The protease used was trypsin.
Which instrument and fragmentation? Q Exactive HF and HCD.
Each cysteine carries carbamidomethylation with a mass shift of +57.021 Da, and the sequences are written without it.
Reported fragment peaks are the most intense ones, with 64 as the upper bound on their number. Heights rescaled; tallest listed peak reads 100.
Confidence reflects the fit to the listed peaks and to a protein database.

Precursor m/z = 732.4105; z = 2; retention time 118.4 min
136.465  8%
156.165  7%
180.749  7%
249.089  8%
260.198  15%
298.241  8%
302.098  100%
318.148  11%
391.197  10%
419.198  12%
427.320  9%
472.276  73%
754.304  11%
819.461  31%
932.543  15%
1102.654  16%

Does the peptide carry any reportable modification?
Yes, the peptide carries oxidation on M3.

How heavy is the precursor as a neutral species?
From (m/z − 1.00728) × 2 we get 1462.806 Da.

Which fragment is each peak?
260.20 is y2 | 472.28 is y4 | 819.46 is y7 | 932.54 is y8 | 1102.65 is y10 | 419.20 is b4 | 249.09 is internal TM[Oxidation] | 318.15 is internal M[Oxidation]GL

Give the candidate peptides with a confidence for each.
ITM[Oxidation]GLLSFIPDLK, 0.99

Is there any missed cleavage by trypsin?
The peptide contains none.

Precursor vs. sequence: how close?
Theoretical m/z 732.4125; mass error -2.8 ppm.